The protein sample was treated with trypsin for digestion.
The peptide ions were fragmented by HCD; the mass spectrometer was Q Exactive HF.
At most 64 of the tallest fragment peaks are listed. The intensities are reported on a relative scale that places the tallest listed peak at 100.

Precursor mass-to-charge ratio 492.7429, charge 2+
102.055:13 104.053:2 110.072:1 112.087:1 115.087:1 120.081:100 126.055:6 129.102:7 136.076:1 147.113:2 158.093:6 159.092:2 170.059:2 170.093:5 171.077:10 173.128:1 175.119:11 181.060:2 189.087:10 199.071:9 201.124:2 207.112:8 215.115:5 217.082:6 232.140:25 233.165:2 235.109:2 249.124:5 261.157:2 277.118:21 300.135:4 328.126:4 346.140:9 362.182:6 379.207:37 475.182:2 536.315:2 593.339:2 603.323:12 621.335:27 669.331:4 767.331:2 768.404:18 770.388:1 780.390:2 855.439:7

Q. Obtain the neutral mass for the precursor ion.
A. Taking the proton mass 1.00728 off the m/z and then multiplying by 2 gives 983.471 Da.

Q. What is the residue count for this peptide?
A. It contains 8 residues.

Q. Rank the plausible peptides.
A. ESFELFGR, probability 99%

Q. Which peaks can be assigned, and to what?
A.
a1	102.055
imm(R-NH3)	112.087
imm(F)	120.081
y1-NH3	158.093
y1	175.119
a2	189.087
b2-H2O	199.071
int SF-CO	207.112
y2-NH3	215.115
b2	217.082
y2	232.140
int SF	235.109
int FE-CO	249.124
int FE	277.118
b3-H2O	346.140
y3-NH3	362.182
y3	379.207
b4-H2O	475.182
y5-H2O	603.323
y5	621.335
y6	768.404
y7	855.439

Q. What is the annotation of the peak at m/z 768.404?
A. You are looking at y6 at m/z 768.404, which corresponds to the last 6 residues (FELFGR), charge 1+.

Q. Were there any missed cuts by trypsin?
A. No missed cleavages.